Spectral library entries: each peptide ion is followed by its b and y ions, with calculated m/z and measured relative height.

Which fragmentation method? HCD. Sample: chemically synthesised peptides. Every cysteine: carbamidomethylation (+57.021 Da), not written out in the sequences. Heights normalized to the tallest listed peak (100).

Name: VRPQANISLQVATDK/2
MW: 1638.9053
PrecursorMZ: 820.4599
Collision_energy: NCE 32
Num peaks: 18
147.113 24 y1
256.177 38 b2
262.140 55 y2
363.187 62 y3
433.746 25 b8²⁺
434.225 67 y4
481.288 46 b4
554.317 45 b10²⁺
639.370 22 b12²⁺
861.468 25 y8
866.484 32 b8
979.568 85 b9
1107.627 100 b10
1206.695 53 b11
1277.732 48 b12
1378.780 32 b13
1384.743 29 y13
1493.807 31 b14

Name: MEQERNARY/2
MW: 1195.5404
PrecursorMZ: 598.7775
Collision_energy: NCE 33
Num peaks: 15
182.081 13 y1
261.090 38 b2
338.182 8 y2
340.185 51 y5²⁺
389.149 14 b3
404.707 5 y6²⁺
409.219 15 y3
468.736 100 y7²⁺
508.241 83 b8²⁺
518.192 6 b4
523.262 28 y4
533.257 11 y8²⁺
674.293 13 b5
788.336 9 b6
859.373 21 b7

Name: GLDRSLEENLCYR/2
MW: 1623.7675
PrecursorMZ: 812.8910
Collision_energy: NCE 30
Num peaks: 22
171.113 5 b2
175.119 34 y1
338.182 5 y2
442.241 12 b4
498.213 4 y3
564.288 4 b10²⁺
611.297 5 y4
642.357 14 b6
670.325 100 y10²⁺
725.340 23 y5
727.838 4 y11²⁺
771.400 18 b7
784.380 13 y12²⁺
854.383 25 y6
900.442 19 b8
983.425 21 y7
1014.485 12 b9
1096.509 13 y8
1127.569 12 b10
1183.541 29 y9
1287.600 10 b11
1450.663 10 b12

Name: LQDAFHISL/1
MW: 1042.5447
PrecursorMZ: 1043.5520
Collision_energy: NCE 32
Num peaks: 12
242.150 5 b2
357.177 10 b3
428.214 12 b4
469.277 29 y4
575.282 9 b5
616.345 7 y5
687.382 4 y6
712.341 100 b6
802.409 5 y7
825.425 49 b7
912.457 16 b8
930.468 5 y8

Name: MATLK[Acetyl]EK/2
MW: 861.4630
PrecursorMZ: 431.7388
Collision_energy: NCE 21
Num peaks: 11
147.113 2 y1
203.085 47 b2
276.155 3 y2
304.133 7 b3
330.700 8 y5²⁺
366.219 2 y6²⁺
417.217 1 b4
446.261 15 y3
559.345 16 y4
660.393 100 y5
731.430 58 y6

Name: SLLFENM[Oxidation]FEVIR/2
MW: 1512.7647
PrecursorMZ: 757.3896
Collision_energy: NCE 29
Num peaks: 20
175.119 22 y1
201.123 100 b2
288.203 20 y2
314.207 66 b3
387.271 21 y3
405.713 1 y6²⁺
461.276 6 b4
462.734 8 y7²⁺
516.314 17 y4
527.255 5 y8²⁺
590.318 3 b5
600.790 30 y9²⁺
657.332 23 y10²⁺
663.382 27 y5
810.418 14 y6
851.397 2 b7
924.461 56 y7
1053.503 70 y8
1200.572 72 y9
1313.656 20 y10